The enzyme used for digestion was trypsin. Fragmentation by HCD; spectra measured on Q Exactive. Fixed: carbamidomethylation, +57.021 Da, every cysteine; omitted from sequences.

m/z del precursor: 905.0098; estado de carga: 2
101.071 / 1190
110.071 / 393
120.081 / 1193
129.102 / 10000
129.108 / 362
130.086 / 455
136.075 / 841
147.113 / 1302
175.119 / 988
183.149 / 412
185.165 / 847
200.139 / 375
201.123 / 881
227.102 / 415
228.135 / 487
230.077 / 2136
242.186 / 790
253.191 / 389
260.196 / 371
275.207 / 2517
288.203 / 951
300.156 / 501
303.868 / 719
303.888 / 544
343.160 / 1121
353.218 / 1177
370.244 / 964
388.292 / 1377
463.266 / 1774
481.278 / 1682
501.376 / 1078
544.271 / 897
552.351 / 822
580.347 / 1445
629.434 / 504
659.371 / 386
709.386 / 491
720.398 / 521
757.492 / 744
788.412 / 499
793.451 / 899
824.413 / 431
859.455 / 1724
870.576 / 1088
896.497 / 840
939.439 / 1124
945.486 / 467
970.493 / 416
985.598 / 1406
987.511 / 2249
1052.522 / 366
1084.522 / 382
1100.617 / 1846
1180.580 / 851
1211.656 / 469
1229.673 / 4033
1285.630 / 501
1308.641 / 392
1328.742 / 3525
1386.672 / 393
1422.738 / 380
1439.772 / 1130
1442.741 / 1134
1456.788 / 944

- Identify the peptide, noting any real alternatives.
  1) (pyro)-QIKQVEDDIQQLLKK (prob. 99%)

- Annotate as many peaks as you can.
  147.11 y1; 275.21 y2; 388.29 y3; 501.38 y4; 629.43 y5; 757.49 y6; 870.58 y7; 985.60 y8; 1229.67 y10; 1328.74 y11; 1456.79 y12; 353.22 b3; 481.28 b4; 580.35 b5; 709.39 b6; 824.41 b7; 939.44 b8; 1052.52 b9; 1180.58 b10; 1308.64 b11; 129.10 y1-H2O; 130.09 y1-NH3; 1211.66 y10-H2O; 1439.77 y12-NH3; 463.27 b4-H2O; 552.35 a5; 896.50 prec-NH3++; 200.14 int. QV-CO; 228.14 int. QV; 242.19 int. IK; 370.24 int. IKQ; 101.07 immonium Q

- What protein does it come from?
  26S proteasome regulatory subunit 7 (PSMC2, P35998), residues 44 to 58.